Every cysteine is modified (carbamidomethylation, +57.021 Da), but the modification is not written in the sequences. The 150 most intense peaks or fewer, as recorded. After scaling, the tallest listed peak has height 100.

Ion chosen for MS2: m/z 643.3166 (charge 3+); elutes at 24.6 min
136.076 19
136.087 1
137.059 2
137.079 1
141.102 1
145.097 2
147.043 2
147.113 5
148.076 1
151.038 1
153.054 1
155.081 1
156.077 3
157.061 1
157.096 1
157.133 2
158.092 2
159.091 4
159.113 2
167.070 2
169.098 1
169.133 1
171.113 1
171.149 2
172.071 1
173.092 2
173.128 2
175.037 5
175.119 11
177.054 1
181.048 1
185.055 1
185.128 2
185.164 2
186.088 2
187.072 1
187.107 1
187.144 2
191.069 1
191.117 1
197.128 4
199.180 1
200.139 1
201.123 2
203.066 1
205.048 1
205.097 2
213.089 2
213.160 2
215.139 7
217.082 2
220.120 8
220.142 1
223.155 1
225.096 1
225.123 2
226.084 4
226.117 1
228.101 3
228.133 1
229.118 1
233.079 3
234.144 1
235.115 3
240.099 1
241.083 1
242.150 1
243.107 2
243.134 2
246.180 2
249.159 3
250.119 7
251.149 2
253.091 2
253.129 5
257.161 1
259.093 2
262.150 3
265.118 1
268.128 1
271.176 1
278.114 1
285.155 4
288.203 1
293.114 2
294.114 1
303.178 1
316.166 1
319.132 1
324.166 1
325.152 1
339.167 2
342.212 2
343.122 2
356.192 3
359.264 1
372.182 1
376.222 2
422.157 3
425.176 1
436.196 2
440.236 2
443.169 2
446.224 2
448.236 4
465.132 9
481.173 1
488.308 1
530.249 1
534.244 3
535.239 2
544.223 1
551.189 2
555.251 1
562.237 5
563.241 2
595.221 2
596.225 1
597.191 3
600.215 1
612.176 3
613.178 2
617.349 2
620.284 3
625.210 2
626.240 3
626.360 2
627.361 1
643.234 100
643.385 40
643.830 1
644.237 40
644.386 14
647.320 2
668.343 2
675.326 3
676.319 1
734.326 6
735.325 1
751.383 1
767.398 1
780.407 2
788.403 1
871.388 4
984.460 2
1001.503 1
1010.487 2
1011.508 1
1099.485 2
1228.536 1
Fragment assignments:
- 147.113: y1 +K
- 246.180: y2 +V
- 359.264: y3 +L
- 488.308: y4 +E
- 617.349: y5 +E
- 780.407: y6 +Y
- 173.092: b2 +AT
- 425.176: b4 +DH
- 213.089: b4++
- 562.237: b5 +H
- 675.326: b6 +L
- 788.403: b7 +L
- 155.081: b2-H2O
- 544.223: b5-H2O
- 530.249: b10-H2O++
- 145.097: a2
- 534.244: a5
- 647.320: a6
- 136.076: Y immonium
- 137.079: Y immonium isotope
- 563.241: b5 isotope
Rank 1: ATDHHLLSDSAYEELVK
P(correct): 0.99
Mods: none
Formula: C84H130N22O30
Backbone bonds with an ion: 11 of 16
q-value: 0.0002
Taxon: Saccharomyces cerevisiae
Neutral mass: 1926.928 Da
Order not fixed by the main ion series: A1-T2, D3-H4, S8-A11

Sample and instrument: Sample: Saccharomyces cerevisiae. Experimental condition: strain: BY4741; material: anti-HA immunoprecipitate of cell lysate; genotype: rub1 deletion expressing HA-tagged P. falciparum NEDD8; treatment: anti-HA immunoprecipitation; medium: YPD; extract: in-gel tryptic digest. Peptides were produced with trypsin as the protease. Instrument: Q Exactive HF (fragmentation by HCD).